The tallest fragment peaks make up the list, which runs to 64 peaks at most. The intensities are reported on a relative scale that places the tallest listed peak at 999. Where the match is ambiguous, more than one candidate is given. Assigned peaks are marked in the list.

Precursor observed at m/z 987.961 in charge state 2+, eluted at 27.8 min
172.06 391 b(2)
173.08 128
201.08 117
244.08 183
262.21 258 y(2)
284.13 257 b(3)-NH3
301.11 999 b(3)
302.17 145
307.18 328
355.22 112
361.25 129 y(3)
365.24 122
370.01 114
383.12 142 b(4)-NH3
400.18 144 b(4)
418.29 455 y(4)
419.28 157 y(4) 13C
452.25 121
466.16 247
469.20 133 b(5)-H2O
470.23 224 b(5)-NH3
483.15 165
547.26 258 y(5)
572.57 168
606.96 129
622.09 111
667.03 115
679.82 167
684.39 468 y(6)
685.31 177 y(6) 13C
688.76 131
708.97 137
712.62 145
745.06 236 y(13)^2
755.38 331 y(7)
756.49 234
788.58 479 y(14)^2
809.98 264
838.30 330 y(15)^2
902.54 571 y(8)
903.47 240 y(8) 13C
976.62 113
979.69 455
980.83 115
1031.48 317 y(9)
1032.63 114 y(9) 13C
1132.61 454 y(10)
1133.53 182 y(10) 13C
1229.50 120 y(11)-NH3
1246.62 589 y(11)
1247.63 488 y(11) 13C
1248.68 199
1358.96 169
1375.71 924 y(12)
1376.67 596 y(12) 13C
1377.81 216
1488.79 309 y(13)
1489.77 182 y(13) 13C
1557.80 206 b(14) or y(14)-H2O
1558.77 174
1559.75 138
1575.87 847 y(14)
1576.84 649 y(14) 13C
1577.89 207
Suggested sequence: GNEVSIENTEFAHEGVSR - 99%
Theoretical neutral mass: 1973.9079 Da
Share of listed intensity explained: 71%
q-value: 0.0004
Source protein: Phage tail region protein (Ccel_1502, B8I228)
Organism: Ruminiclostridium cellulolyticum
Neutral mass: 1973.907 Da
Stretches of unproven order: G1-N2, S17-R18

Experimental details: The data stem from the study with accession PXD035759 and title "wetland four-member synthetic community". Conditions of this sample: organism: Ruminiclostridium cellulolyticum + Desulfovibrio vulgaris + Methanospirillum hungatei + Methanosaeta concilii; strain: H10 + Hildenborough + JF-1 + GP6; material: cells (quad-culture cell pellet); medium: modified VM medium with 10 g/L cellulose. The peptides result from digestion with trypsin. Which instrument and fragmentation? LTQ Orbitrap Elite and HCD. The fragment scans are low resolution (about ±0.5 m/z).